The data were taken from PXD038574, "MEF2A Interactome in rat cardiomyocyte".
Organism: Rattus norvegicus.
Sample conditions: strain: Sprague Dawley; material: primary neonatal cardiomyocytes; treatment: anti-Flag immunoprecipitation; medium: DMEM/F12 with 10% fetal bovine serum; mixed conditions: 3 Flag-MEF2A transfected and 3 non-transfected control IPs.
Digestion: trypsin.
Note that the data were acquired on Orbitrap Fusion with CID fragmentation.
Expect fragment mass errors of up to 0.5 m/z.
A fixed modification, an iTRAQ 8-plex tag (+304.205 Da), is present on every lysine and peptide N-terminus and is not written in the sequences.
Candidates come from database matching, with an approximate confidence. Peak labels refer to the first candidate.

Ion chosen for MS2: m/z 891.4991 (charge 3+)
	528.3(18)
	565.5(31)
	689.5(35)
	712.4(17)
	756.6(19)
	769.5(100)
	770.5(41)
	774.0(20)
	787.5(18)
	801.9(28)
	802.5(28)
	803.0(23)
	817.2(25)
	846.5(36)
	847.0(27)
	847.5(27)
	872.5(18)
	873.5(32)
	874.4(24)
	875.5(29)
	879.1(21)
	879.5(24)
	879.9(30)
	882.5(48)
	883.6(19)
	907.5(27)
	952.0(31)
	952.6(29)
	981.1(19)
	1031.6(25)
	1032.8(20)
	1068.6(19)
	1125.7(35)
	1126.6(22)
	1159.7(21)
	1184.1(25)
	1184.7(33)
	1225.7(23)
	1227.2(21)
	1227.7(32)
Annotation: {"y2": 565.5, "b4": 689.5, "y3": 712.4, "y4": 769.5, "y4 13C": 770.5, "b13 2+": 774.0, "b14 2+": 802.5, "b6": 875.5, "y5": 882.5, "y5 13C": 883.6, "b16 2+": 952.0, "b8": 1031.6, "b8 13C": 1032.8, "y6": 1068.6, "y7": 1125.7, "y7 13C": 1126.6, "b9": 1159.7}
Interpretation: LTAVSVGVQGSGWGWLGFNK selected as M+1 - 90%
Modifications: only the fixed ones; Elemental formula: C110[13C]14H191N31[15N]2O32; Theoretical neutral mass: 2670.4743 Da; Intensity explained: 48%; Bond coverage: 10 of 19; Source protein: Superoxide dismutase [Mn], mitochondrial (Sod2, P07895); Order taken from the database: L1-V4, S5-V6, G7-V8, G10-W13, N19-K20